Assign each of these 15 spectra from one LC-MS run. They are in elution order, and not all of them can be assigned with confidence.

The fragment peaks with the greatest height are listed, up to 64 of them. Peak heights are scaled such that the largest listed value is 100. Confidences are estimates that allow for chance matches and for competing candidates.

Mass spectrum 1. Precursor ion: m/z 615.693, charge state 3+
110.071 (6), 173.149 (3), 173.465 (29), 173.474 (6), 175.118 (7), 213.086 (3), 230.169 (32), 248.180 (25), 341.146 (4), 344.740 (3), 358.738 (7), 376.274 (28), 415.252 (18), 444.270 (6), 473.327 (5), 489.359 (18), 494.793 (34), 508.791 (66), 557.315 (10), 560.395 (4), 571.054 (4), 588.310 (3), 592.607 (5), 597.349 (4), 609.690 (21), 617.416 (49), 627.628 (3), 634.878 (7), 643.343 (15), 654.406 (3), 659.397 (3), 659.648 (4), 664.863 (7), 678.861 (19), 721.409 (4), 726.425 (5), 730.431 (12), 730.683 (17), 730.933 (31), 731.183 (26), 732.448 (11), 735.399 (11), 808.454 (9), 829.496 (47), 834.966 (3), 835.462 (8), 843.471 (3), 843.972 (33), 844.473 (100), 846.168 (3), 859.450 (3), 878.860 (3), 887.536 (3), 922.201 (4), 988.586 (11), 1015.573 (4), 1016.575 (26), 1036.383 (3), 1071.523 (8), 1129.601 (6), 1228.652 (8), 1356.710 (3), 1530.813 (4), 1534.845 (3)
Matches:
- (+229.16)-WAQ(+0.98)QITGNVGALK(+229.16) - 0.45
- (+229.16)-WAQQ(+0.98)ITGNVGALK(+229.16) - 0.45
- (+229.16)-WAQQITGN(+0.98)VGALK(+229.16) - 0.05
Positional isomers that this scan does not fully resolve.
Labelled peaks (top candidate): 230.169 is cleaved tag, 376.274 is y_1+, 489.359 is y_2+, 494.793 is y_8++, 560.395 is y_3+, 609.690 is p-H2O+++, 617.416 is y_4+, 887.536 is y_7+, 988.586 is y_8+, 1129.601 is b_8+, 1228.652 is b_9+, 1356.710 is b_11+

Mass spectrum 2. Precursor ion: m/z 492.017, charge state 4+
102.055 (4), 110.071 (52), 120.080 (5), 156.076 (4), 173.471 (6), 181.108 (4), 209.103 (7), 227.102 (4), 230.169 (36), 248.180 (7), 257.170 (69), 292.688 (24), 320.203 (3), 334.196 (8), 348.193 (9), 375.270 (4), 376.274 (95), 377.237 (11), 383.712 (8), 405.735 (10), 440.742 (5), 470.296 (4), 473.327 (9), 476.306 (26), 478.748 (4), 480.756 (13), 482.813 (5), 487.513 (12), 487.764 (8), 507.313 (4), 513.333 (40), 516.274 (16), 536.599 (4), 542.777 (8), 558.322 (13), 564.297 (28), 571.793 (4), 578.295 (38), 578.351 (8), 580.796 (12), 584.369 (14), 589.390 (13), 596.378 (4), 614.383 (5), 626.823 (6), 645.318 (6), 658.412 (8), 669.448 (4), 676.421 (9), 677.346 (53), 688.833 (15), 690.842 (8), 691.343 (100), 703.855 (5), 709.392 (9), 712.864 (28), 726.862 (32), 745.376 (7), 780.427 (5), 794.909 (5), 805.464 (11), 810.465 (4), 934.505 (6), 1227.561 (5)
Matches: no reliable match

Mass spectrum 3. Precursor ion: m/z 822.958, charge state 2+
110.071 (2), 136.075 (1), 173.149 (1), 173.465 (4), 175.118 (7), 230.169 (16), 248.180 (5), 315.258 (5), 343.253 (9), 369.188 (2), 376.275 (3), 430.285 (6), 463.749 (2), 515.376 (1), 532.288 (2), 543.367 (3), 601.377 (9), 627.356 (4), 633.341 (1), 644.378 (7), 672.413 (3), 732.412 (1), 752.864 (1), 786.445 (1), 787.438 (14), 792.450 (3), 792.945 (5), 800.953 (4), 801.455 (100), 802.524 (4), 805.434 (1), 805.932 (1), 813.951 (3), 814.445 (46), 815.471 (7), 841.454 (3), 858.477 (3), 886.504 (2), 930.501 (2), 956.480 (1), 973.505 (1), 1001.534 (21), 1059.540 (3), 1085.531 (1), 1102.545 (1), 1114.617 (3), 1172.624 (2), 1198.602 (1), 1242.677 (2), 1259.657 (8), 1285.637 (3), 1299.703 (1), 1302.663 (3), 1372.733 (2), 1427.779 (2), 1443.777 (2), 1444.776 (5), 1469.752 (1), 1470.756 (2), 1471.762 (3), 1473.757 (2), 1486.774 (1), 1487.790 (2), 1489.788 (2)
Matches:
- (+229.16)-IEQWVDALERR with an M+1 precursor - 0.65
Labelled peaks: 175.118 is y_1+, 230.169 is cleaved tag, 315.258 is a_1+, 343.253 is b_1+, 627.356 is y_5-NH3+, 644.378 is y_5+, 786.445 is b_4+, 813.951 is p-NH3++, 841.454 is y_7-NH3+, 858.477 is y_7+, 1172.624 is y_9+

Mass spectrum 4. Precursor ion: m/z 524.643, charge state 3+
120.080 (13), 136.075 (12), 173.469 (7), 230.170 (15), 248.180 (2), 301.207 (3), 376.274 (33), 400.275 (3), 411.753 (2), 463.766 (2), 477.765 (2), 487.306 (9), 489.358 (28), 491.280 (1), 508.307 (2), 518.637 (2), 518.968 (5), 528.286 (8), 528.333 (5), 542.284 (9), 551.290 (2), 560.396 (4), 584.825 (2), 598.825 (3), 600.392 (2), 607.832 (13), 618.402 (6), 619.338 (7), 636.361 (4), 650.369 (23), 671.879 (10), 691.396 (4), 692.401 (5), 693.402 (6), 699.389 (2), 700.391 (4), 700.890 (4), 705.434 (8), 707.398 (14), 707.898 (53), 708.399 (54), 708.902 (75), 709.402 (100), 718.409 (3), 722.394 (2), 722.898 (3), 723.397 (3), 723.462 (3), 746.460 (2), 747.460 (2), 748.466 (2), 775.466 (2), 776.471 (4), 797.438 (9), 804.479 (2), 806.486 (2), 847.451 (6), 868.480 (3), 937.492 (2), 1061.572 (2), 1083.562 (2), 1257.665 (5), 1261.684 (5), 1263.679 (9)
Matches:
- (+229.16)-AVQYLQEIK(+229.16) with a sodium ion in place of a proton (+21.982 Da); the site is not settled - 0.90
Labelled peaks: 136.075 is imm(Y), 230.170 is cleaved tag, 301.207 is b_1+, 376.274 is y_1+, 400.275 is b_2+, 489.358 is y_2+, 518.637 is p-H2O+++, 518.968 is p-NH3+++, 528.333 is b_3+, 636.361 is y_8++, 691.396 is b_4+, 804.479 is b_5+, 1083.562 is b_7+

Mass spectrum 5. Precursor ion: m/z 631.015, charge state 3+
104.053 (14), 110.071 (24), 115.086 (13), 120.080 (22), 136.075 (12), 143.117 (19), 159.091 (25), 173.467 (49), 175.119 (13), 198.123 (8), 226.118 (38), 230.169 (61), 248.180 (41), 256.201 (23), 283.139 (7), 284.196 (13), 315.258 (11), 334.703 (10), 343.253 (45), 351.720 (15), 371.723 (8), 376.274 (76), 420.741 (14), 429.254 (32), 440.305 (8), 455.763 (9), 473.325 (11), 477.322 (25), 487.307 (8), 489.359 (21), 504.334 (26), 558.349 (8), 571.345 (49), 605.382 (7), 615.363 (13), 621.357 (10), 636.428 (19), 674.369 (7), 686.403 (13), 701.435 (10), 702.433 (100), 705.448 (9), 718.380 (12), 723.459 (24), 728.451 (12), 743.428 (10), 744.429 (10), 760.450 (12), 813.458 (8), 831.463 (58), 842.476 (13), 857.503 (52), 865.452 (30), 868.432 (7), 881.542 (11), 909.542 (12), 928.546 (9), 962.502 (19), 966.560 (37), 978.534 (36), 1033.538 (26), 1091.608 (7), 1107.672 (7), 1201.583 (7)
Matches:
- (+229.16)-IPMPYMAPQQQK(+229.16) with an M+1 precursor - 0.99
PTMs: a TMT 6/10/11-plex tag on the N-terminus and a TMT 6/10/11-plex tag on K12; Chemical formula: C80[13C]8H142N18[15N]2O21S2; Bond coverage: 9 of 11; Order not shown by the fragments: P4-Y5
Labelled peaks: 104.053 is imm(M), 136.075 is imm(Y), 230.169 is cleaved tag, 315.258 is a_1+, 343.253 is b_1+, 376.274 is y_1+, 420.741 is y_5-NH3++, 429.254 is y_5++, 440.305 is b_2+, 487.307 is y_2-NH3+, 504.334 is y_2+, 571.345 is b_3+, 615.363 is y_3-NH3+, 743.428 is y_4-NH3+, 744.429 is y_4-NH3+ isotope, 760.450 is y_4+, 813.458 is b_5-H2O+, 831.463 is b_5+, 857.503 is y_5+, 928.546 is y_6+, 962.502 is b_6+, 1033.538 is b_7+

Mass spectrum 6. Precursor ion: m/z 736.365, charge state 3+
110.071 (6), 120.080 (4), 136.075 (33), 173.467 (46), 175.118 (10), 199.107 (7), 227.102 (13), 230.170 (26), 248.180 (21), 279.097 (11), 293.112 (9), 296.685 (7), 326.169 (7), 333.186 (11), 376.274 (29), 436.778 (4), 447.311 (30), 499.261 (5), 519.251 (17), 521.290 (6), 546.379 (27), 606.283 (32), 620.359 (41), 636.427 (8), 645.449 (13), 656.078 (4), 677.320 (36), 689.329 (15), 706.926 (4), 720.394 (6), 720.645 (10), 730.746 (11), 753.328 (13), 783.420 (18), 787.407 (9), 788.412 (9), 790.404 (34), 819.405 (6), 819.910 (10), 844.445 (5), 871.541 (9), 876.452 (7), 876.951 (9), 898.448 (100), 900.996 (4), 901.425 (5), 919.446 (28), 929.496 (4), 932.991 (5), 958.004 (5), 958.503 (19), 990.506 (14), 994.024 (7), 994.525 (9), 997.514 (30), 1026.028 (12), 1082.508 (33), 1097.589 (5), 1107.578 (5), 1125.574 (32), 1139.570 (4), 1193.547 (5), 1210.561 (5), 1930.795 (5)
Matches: none found

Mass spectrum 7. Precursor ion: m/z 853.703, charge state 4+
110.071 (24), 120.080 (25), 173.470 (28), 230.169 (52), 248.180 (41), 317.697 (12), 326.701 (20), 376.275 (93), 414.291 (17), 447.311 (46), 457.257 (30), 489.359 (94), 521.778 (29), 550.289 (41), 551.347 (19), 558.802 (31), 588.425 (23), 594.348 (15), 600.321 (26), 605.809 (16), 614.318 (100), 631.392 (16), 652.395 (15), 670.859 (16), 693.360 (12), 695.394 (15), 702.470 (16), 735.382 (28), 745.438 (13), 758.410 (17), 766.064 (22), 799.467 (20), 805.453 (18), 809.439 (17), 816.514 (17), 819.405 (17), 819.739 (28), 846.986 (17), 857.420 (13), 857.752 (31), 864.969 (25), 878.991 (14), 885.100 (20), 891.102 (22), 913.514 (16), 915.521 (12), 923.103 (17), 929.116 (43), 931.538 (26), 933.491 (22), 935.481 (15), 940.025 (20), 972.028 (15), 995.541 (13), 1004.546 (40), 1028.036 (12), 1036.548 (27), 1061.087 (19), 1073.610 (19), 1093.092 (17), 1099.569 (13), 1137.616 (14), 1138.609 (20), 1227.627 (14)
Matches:
- (+229.16)-LAHTFNEGQIEWFK(+229.16)N(+0.98)GSALNTM(+15.99)AK(+229.16) - 0.95
PTMs: a TMT 6/10/11-plex tag on the N-terminus, a TMT 6/10/11-plex tag on K14, deamidation on N15, oxidation on M22 and a TMT 6/10/11-plex tag on K24; Chemical formula: C145[13C]12H242N35[15N]3O44S; Bond coverage: 18 of 23; Order not shown by the fragments: L1-A2, K14-N15, G16-L19
Labelled peaks: 110.071 is imm(H), 120.080 is imm(F), 230.169 is cleaved tag, 317.697 is b_4-H2O++, 326.701 is b_4++, 376.275 is y_1+, 414.291 is b_2+, 447.311 is y_2+, 457.257 is b_6++, 521.778 is b_7++, 550.289 is b_8++, 551.347 is b_3+, 594.348 is y_3+, 605.809 is b_9-NH3++, 614.318 is b_9++, 631.392 is y_4-CH4SO+, 652.395 is b_4+, 670.859 is b_10++, 695.394 is y_4+, 735.382 is b_11++, 745.438 is y_5-CH4SO+, 799.467 is b_5+, 805.453 is y_11++, 809.439 is y_5+, 819.405 is b_12-H2O++, 846.986 is y_12-CH4SO++, 878.991 is y_12++, 913.514 is b_6+, 940.025 is y_13-CH4SO++, 972.028 is y_13++, 1004.546 is y_14-CH4SO++, 1028.036 is y_14-NH3++, 1036.548 is y_14++, 1061.087 is y_15-CH4SO++, 1073.610 is y_9-CH4SO+, 1093.092 is y_15++, 1099.569 is b_8+, 1137.616 is y_9+, 1227.627 is b_9+

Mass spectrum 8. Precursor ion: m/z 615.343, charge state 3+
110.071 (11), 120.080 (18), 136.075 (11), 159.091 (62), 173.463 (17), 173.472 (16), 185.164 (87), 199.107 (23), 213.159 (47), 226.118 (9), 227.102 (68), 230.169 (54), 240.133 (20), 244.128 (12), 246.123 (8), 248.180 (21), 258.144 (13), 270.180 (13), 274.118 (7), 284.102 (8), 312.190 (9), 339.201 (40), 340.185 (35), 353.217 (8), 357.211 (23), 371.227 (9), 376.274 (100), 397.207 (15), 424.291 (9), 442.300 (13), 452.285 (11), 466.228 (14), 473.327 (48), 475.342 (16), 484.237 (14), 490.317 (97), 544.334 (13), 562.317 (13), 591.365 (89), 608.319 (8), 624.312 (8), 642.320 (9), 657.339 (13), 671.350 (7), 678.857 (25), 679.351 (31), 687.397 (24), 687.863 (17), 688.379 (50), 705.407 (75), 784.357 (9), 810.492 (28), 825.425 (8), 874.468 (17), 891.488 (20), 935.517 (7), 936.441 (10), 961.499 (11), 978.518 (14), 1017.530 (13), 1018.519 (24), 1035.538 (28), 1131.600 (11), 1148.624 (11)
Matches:
- LVGSIPELGSWNTNK(+229.16) - 0.99
PTMs: a TMT 6/10/11-plex tag on K15; Chemical formula: C80[13C]4H135N20[15N]O25; Bond coverage: 12 of 14; Order not shown by the fragments: L1-V2, P6-E7
Labelled peaks: 159.091 is imm(W), 185.164 is a_2+, 199.107 is internal-PE-CO, 213.159 is b_2+, 226.118 is internal-VGS-H2O, 227.102 is internal-PE, 230.169 is cleaved tag, 240.133 is internal-GSI-H2O, 244.128 is internal-VGS, 246.123 is internal-SW-CO, 258.144 is internal-GSI, 270.180 is b_3+, 274.118 is internal-SW, 339.201 is b_4-H2O+, 340.185 is internal-IPE, 357.211 is b_4+, 376.274 is y_1+, 397.207 is internal-PELG, 452.285 is b_5-H2O+, 484.237 is internal-PELGS, 490.317 is y_2+, 591.365 is y_3+, 678.857 is y_10-H2O++, 679.351 is y_10-NH3++, 687.397 is y_4-H2O+, 687.863 is y_10++, 688.379 is y_4-NH3+, 705.407 is y_4+, 891.488 is y_5+, 935.517 is b_10-H2O+, 961.499 is y_6-NH3+, 978.518 is y_6+, 1017.530 is y_7-H2O+, 1018.519 is y_7-NH3+, 1035.538 is y_7+, 1131.600 is y_8-NH3+, 1148.624 is y_8+

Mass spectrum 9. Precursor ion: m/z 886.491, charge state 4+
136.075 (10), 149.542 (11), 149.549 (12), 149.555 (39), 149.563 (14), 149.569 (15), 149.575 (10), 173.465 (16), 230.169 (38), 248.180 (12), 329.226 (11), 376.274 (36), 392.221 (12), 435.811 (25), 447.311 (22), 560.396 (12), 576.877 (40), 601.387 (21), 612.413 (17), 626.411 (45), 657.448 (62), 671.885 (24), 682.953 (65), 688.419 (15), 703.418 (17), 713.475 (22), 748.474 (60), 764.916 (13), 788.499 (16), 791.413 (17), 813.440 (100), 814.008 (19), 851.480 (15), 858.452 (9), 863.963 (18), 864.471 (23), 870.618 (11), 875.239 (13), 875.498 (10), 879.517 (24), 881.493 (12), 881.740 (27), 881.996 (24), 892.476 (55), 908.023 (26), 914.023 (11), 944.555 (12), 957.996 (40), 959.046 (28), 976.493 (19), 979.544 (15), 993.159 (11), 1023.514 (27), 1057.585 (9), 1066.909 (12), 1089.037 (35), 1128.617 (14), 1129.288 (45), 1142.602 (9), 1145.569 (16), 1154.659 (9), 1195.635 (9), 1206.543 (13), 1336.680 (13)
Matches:
- (+229.16)-LGLK(+229.16)PGQVIMMMGTPGEGGGAIQRPTEK(+229.16) with an M+2 precursor - 0.90
PTMs: a TMT 6/10/11-plex tag on the N-terminus, a TMT 6/10/11-plex tag on K4 and a TMT 6/10/11-plex tag on K28; Chemical formula: C146[13C]12H269N38[15N]3O43S3; Bond coverage: 15 of 27; Order not shown by the fragments: G2-K4, P5-Q7, G16-E17, G19-R24, P25-E27
Labelled peaks: 230.169 is cleaved tag, 376.274 is y_1+, 435.811 is b_4++, 576.877 is b_7++, 626.411 is b_8++, 671.885 is y_11++, 682.953 is b_9++, 703.418 is y_4+, 748.474 is b_10++, 764.916 is y_13++, 813.440 is y_14++, 863.963 is y_15++, 864.471 is y_15++ isotope, 870.618 is b_4+, 879.517 is b_12++, 881.493 is p-H2O++++, 881.740 is p-NH3++++, 881.996 is p-NH3++++ isotope, 892.476 is y_16++, 908.023 is b_13++, 957.996 is y_17++, 1023.514 is y_18++, 1066.909 is y_27+++, 1089.037 is y_19++, 1128.617 is b_18++, 1145.569 is y_20++

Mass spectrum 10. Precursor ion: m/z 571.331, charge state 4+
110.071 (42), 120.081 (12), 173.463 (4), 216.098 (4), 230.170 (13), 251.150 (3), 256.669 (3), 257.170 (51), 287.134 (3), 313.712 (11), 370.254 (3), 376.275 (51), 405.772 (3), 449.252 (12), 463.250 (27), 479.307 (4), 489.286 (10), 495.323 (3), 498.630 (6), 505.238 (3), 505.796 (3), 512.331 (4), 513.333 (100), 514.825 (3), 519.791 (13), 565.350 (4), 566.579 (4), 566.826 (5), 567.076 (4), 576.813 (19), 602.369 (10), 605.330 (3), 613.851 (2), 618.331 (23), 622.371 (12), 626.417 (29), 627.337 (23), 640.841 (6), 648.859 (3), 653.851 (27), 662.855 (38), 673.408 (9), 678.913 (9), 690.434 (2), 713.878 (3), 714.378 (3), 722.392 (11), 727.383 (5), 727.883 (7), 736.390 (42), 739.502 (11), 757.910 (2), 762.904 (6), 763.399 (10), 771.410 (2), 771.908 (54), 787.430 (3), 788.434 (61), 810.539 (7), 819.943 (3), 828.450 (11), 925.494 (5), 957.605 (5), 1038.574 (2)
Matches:
- (+229.16)-ATSIADHLNTAFALIHK(+229.16) with an M+1 precursor - 0.99
PTMs: a TMT 6/10/11-plex tag on the N-terminus and a TMT 6/10/11-plex tag on K17; Chemical formula: C98[13C]8H171N25[15N]2O28; Bond coverage: 14 of 16; Order not shown by the fragments: A1-S3
Labelled peaks: 110.071 is imm(H), 120.081 is imm(F), 216.098 is internal-NT, 230.170 is cleaved tag, 251.150 is internal-HL, 257.170 is y_2++, 287.134 is internal-NTA, 313.712 is y_3++, 370.254 is y_4++, 376.275 is y_1+, 405.772 is y_5++, 463.250 is b_7++, 479.307 is y_6++, 489.286 is b_3+, 495.323 is y_2-H2O+, 498.630 is y_11+++, 513.333 is y_2+, 514.825 is y_7++, 519.791 is b_8++, 565.350 is y_8++, 566.579 is p-H2O++++, 566.826 is p-NH3++++, 567.076 is p-NH3++++ isotope, 576.813 is b_9++, 602.369 is b_4+, 618.331 is b_10-H2O++, 622.371 is y_9++, 626.417 is y_3+, 627.337 is b_10++, 653.851 is b_11-H2O++, 662.855 is b_11++, 673.408 is b_5+, 678.913 is y_10++, 727.383 is b_12-H2O++, 727.883 is b_12-NH3++, 736.390 is b_12++, 739.502 is y_4+, 762.904 is b_13-H2O++, 763.399 is b_13-NH3++, 771.908 is b_13++, 788.434 is b_6+, 810.539 is y_5+, 819.943 is b_14-NH3++, 828.450 is b_14++, 925.494 is b_7+, 957.605 is y_6+, 1038.574 is b_8+

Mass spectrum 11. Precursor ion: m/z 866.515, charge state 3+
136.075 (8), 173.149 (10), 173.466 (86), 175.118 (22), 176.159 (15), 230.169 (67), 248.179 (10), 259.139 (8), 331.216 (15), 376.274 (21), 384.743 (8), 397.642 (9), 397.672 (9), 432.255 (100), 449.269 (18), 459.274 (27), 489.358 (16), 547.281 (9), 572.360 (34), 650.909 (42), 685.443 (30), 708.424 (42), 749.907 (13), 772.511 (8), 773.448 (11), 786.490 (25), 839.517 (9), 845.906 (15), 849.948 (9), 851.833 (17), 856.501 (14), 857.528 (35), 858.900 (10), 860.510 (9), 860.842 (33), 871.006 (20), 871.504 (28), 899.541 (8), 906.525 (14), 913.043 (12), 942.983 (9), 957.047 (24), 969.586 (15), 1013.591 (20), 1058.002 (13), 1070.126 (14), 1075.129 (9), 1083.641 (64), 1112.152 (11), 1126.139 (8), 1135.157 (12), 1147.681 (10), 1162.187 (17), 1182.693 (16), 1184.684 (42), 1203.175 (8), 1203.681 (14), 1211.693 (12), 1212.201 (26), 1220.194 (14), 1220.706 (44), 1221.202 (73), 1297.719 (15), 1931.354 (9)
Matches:
- (+229.16)-TQLITAPLDD(+57.02)K(+229.16)LILDGVTR - 0.55
Labelled peaks: 175.118 is y_1+, 230.169 is cleaved tag, 259.139 is y_2-NH3+, 331.216 is b_1+, 432.255 is y_4+, 459.274 is b_2+, 547.281 is y_5+, 572.360 is b_3+, 685.443 is b_4+, 708.424 is y_10++, 773.448 is y_7+, 786.490 is b_5+, 839.517 is b_6-H2O+, 856.501 is b_11++, 857.528 is b_6+, 860.510 is p-H2O+++, 860.842 is p-NH3+++, 871.006 is y_13++, 871.504 is y_13++ isotope, 906.525 is y_14++, 913.043 is b_12++, 957.047 is y_15++, 969.586 is b_13++, 1013.591 is y_16++, 1070.126 is y_17++, 1075.129 is b_15-NH3++, 1083.641 is b_15++, 1112.152 is b_16++, 1182.693 is b_9+, 1212.201 is b_18++

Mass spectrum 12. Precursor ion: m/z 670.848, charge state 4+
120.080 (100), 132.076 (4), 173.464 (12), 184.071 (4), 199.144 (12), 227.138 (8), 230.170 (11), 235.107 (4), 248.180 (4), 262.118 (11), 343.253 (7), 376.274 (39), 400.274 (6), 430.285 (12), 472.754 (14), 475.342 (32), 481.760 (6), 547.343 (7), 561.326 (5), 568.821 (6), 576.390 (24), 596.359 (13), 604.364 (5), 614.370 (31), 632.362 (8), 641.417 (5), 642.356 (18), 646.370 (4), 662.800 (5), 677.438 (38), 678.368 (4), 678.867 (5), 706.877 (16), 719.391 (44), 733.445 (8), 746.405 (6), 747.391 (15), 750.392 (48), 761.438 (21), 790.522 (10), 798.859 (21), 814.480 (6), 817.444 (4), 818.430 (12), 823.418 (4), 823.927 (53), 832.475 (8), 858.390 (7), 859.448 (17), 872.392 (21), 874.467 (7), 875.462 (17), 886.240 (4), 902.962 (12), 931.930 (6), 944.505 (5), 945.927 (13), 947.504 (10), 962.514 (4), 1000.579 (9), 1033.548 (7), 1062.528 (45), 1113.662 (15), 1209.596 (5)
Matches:
- (+229.16)-ISPSFNSAFSEFQQYANK(+229.16)R with an M+1 precursor - 0.90
PTMs: a TMT 6/10/11-plex tag on the N-terminus and a TMT 6/10/11-plex tag on K18; Chemical formula: C116[13C]8H185N29[15N]2O35; Bond coverage: 11 of 18; Order not shown by the fragments: P3-S4, Q13-R19
Labelled peaks: 120.080 is imm(F), 230.170 is cleaved tag, 343.253 is b_1+, 430.285 is b_2+, 568.821 is y_7++, 596.359 is b_4-H2O+, 614.370 is b_4+, 642.356 is y_8++, 706.877 is y_9++, 733.445 is a_5+, 750.392 is y_10++, 761.438 is b_5+, 823.927 is y_11++, 859.448 is y_12++, 902.962 is y_13++, 944.505 is b_7-H2O+, 962.514 is b_7+, 1033.548 is b_8+

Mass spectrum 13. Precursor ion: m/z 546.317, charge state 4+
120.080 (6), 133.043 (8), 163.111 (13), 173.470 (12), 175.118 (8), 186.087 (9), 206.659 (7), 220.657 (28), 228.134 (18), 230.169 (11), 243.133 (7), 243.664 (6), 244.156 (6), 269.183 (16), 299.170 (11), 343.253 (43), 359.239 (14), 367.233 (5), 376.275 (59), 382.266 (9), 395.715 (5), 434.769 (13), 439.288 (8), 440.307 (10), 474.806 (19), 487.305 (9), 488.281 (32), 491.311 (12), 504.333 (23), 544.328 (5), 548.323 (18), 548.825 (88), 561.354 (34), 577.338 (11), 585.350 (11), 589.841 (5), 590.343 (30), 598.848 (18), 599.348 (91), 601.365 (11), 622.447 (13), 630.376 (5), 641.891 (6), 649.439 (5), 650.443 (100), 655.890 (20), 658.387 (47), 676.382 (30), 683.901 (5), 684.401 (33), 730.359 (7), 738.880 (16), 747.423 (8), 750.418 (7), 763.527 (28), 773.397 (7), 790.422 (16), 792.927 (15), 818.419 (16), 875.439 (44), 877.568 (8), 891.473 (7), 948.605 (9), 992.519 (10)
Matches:
- (+229.16)-LPPILNALETTNN(+0.98)GQK(+229.16) - 0.98
PTMs: a TMT 6/10/11-plex tag on the N-terminus, deamidation on N13 and a TMT 6/10/11-plex tag on K16; Chemical formula: C91[13C]8H166N22[15N]2O30; Bond coverage: 13 of 15; Order not shown by the fragments: P3-I4, L8-E9
Labelled peaks: 230.169 is cleaved tag, 244.156 is y_2-NH3++, 299.170 is internal-LNA, 343.253 is b_1+, 376.275 is y_1+, 395.715 is y_5++, 440.307 is b_2+, 487.305 is y_2-NH3+, 504.333 is y_2+, 544.328 is y_3-NH3+, 561.354 is y_3+, 622.447 is a_4+, 650.443 is b_4+, 676.382 is y_4+, 763.527 is b_5+, 773.397 is y_5-NH3+, 790.422 is y_5+, 877.568 is b_6+, 891.473 is y_6+, 948.605 is b_7+, 992.519 is y_7+

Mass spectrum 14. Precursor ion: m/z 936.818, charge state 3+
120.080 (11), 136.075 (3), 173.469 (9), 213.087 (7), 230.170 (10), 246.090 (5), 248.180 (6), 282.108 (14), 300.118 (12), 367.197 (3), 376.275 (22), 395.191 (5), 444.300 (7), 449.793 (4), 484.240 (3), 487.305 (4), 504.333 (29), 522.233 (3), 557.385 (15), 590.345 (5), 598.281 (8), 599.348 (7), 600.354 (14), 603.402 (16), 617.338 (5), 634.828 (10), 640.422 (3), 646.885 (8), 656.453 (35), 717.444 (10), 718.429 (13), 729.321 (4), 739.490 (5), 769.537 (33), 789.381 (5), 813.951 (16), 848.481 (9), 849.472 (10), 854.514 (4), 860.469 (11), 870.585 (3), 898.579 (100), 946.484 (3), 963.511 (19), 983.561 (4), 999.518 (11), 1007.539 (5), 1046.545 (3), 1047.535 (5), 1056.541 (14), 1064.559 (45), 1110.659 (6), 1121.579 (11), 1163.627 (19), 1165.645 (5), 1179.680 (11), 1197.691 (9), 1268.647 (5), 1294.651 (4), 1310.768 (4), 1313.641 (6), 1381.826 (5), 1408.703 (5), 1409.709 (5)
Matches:
- (+229.16)-QLEPYFNFLIEQGPLGDQSAGVR with an M+1 precursor - 0.85
PTMs: a TMT 6/10/11-plex tag on the N-terminus; Chemical formula: C125[13C]4H196N31[15N]O38; Bond coverage: 10 of 22; Order not shown by the fragments: Q1-E3, P4-Y5, E11-Q12, P14-L15, G16-D17, Q18-R23
Labelled peaks: 120.080 is imm(F), 136.075 is imm(Y), 230.170 is cleaved tag, 395.191 is y_8++, 600.354 is b_3+, 617.338 is y_6+, 789.381 is y_8+, 860.469 is b_5+, 999.518 is y_10+, 1007.539 is b_6+, 1056.541 is y_11+, 1121.579 is b_7+, 1268.647 is b_8+, 1313.641 is y_13+, 1408.703 is y_14-H2O+, 1409.709 is y_14-NH3+

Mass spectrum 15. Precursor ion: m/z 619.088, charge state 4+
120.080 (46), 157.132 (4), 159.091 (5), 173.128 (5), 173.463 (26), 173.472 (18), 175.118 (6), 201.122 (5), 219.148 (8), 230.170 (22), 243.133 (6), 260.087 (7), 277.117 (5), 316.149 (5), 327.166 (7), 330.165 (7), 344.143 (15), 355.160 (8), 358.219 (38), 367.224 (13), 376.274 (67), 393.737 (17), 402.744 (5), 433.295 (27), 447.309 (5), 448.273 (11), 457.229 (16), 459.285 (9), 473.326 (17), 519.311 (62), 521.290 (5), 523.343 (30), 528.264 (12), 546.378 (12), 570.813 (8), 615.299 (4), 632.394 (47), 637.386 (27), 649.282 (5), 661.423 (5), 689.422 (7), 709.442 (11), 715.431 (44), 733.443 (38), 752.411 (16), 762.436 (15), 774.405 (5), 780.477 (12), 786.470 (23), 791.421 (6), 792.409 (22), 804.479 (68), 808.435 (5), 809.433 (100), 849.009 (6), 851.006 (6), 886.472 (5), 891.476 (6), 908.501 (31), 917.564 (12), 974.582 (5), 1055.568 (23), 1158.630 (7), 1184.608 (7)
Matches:
- (+229.16)-FAAITALGDSLEFVGN(+0.98)NFK(+229.16) - 0.95
- (+229.16)-FAAITALGDSLEFVGNN(+0.98)FK(+229.16) - 0.05
Positional isomers that this scan does not fully resolve.
PTMs: a TMT 6/10/11-plex tag on the N-terminus, deamidation on N16 and a TMT 6/10/11-plex tag on K19; Chemical formula: C109[13C]8H179N23[15N]2O33; Bond coverage: 15 of 18; Order not shown by the fragments: F1-A2, D9-L11
Labelled peaks (top candidate): 120.080 is imm(F), 173.128 is internal-SL-CO, 201.122 is internal-SL, 230.170 is cleaved tag, 243.133 is internal-LE, 260.087 is internal-GDS, 277.117 is internal-EF, 316.149 is internal-DSL, 330.165 is internal-SLE, 376.274 is y_1+, 448.273 is b_2+, 519.311 is b_3+, 523.343 is y_2+, 632.394 is b_4+, 637.386 is y_3+, 715.431 is b_5-H2O+, 733.443 is b_5+, 752.411 is y_4+, 786.470 is b_6-H2O+, 792.409 is y_5-NH3+, 804.479 is b_6+, 809.433 is y_5+, 891.476 is y_6-NH3+, 908.501 is y_6+, 917.564 is b_7+, 974.582 is b_8+, 1055.568 is y_7+, 1158.630 is b_10-H2O+, 1184.608 is y_8+

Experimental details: In terms of species, the sample is from Thermochaetoides thermophila. The sample: strain: CGMCC 3.17990; material: mycelium; medium: CCM medium; time: 3 days growth; temperature: 30, 50 and 55 °C mixed in one TMT set; fraction: 11. Enzyme used for proteolysis: trypsin. Peptides were fragmented with HCD and the spectra were recorded on Q Exactive Plus.